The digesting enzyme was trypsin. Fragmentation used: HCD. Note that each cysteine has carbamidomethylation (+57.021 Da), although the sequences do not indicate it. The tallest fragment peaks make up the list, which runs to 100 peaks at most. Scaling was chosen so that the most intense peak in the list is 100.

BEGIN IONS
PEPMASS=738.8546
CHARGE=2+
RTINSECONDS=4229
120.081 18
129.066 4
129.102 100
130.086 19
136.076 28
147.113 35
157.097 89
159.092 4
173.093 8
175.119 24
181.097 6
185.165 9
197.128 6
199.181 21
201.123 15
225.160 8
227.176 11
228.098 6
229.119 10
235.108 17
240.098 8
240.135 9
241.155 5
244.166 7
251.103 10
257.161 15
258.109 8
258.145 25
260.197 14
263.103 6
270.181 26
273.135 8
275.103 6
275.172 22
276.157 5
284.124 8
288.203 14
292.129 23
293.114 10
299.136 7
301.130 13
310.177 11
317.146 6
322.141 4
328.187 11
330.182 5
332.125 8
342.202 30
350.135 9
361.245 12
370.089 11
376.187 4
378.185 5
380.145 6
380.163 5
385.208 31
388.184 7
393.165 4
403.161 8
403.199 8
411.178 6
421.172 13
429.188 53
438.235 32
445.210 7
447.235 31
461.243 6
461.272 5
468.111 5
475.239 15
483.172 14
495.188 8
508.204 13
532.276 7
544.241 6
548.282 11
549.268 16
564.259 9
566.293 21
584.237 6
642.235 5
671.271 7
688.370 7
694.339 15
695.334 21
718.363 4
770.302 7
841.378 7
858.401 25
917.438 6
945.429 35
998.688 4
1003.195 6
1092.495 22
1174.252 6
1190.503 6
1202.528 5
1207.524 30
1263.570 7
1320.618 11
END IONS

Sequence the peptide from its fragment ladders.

Converting the precursor at m/z 738.8546 (2+) to neutral mass gives 1475.695 Da.

With water plus a proton (19.018) as the starting point, the y ladder from the C-terminus reads:
y1 147.113: +128.095 = K
y2 275.172: +128.059 = Q
y3 438.235: +163.063 = Y
y4 566.293: +128.058 = Q
y5 695.334: +129.041 = E
y6 858.401: +163.067 = Y
y7 945.429: +87.028 = S
y8 1092.495: +147.066 = F
y9 1207.524: +115.029 = D
y10 1320.618: +113.094 = L/I
Delta mass, final y ion to intact peptide (MH+): 156.08 = maybe R, or G + V; order not shown

The b ions, taken from the N-terminus, build up from a proton (1.007):
b(n) 157.097: +156.090 = maybe R, or G + V; order not shown
b(n) 270.181: +113.084 = L/I
b(n) 385.208: +115.027 = D
b(n) 532.276: +147.068 = F
b(n) 1202.528: +670.252 = a gap, left open
Last b ion to MH+ minus water: 256.16 = maybe K + Q; order not shown

Putting the steps together: [gap 156.090]LDFSYEQYQK. This is not a full sequence. Read L as L or I.

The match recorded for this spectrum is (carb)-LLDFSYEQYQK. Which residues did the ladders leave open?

(carb)-L accounts for the 156.090 gap (calc. 156.090).
Its calculated mass is 1475.693 Da, and the precursor gives 1475.695.

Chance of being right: 0.99
Labelled peaks: 120.081 = imm F, 129.102 = a1, 130.086 = y1-NH3, 136.076 = imm Y, 147.113 = y1, 157.097 = b1, 201.123 = int(LD-CO), 229.119 = int(LD), 235.108 = int(FS), 240.098 = int(EQ-H2O), 251.103 = int(SY), 257.161 = y2-H2O, 258.109 = int(EQ), 258.145 = y2-NH3, 263.103 = int(DF), 270.181 = b2, 275.103 = int(YE-H2O), 275.172 = y2, 292.129 = int(QY), 293.114 = int(YE), 332.125 = int(DFS-H2O), 350.135 = int(DFS), 376.187 = int(LDF), 380.145 = int(SYE), 385.208 = b3, 403.161 = int(YEQ-H2O), 421.172 = int(YEQ), 438.235 = y3, 508.204 = int(SYEQ), 532.276 = b4, 548.282 = y4-H2O, 549.268 = y4-NH3, 566.293 = y4, 584.237 = int(YEQY), 695.334 = y5, 841.378 = y6-NH3, 858.401 = y6, 945.429 = y7, 1092.495 = y8, 1190.503 = y9-NH3, 1202.528 = b9, 1207.524 = y9, 1320.618 = y10